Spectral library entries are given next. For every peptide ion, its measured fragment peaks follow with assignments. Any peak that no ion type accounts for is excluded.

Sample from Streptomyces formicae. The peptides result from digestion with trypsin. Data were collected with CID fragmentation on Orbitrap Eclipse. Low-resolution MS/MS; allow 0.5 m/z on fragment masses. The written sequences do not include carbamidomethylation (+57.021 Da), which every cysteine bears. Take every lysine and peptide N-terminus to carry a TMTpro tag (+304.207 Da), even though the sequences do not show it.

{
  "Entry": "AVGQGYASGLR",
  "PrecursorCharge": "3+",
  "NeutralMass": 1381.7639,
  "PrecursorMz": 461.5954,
  "data": [[136.09, 11, "Y immonium"], [333.65, 21, "y6++"], [345.18, 32, "y3"], [359.20, 50, "b5++"], [362.15, 26, "y7++"], [376.22, 15, "b1"], [426.15, 13, "y8++"], [432.29, 91, "y4"], [433.20, 13, "y4 M+1"], [440.74, 96, "b6++"], [455.64, 67, "precursor-H2O+++"], [475.30, 31, "b2"], [476.19, 40, "b7++"], [503.27, 100, "y5"], [519.74, 29, "b8++"], [532.37, 15, "b3"], [604.86, 7, "b10++"], [660.39, 28, "b4"], [666.38, 22, "y6"], [717.40, 42, "b5"], [723.36, 42, "y7"], [724.35, 10, "y7 M+1"]]
}
Conf.: 0.99

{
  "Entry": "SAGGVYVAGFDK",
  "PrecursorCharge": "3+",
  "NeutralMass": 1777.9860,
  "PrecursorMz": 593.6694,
  "data": [[420.19, 10, "b6++"], [421.18, 11, "y5++"], [451.35, 29, "y1"], [469.74, 67, "b7++"], [505.26, 100, "b8++"], [533.77, 96, "b9++"], [548.37, 4, "y2-H2O"], [566.33, 65, "y2"], [567.31, 19, "y2 M+1"], [607.32, 25, "b10++"], [664.82, 8, "b11++"], [676.42, 8, "b5"], [713.39, 24, "y3"], [714.41, 6, "y3 M+1"], [752.35, 4, "y4-H2O"], [770.46, 47, "y4"], [771.44, 11, "y4 M+1"], [839.44, 11, "b6"], [840.37, 4, "b6 M+1"], [841.47, 13, "y5"], [938.48, 12, "b7"], [939.52, 4, "b7 M+1"], [1066.53, 6, "b9"]]
}
Conf.: 0.99

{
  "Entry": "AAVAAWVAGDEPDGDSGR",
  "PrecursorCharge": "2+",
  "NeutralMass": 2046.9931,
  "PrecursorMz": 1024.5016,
  "data": [[319.13, 28, "y3"], [376.14, 18, "b1"], [447.31, 23, "b2"], [491.14, 73, "y5"], [546.44, 33, "b3"], [617.42, 32, "b4"], [688.48, 63, "b5"], [703.18, 26, "y7"], [814.31, 21, "y8-H2O"], [832.35, 100, "y8"], [874.61, 50, "b6"], [973.60, 77, "b7"], [1004.32, 27, "y10"], [1044.64, 43, "b8"], [1075.38, 52, "y11"], [1076.35, 14, "y11 M+1"], [1174.39, 31, "y12"], [1216.62, 99, "b10"], [1345.63, 52, "b11"], [1360.52, 52, "y13"], [1431.57, 38, "y14"], [1502.64, 76, "y15"], [1503.66, 15, "y15 M+1"], [1557.98, 49, "b13"], [1601.65, 19, "y16"], [1672.63, 32, "y17"], [1729.73, 35, "b15"]]
}
Conf.: 0.99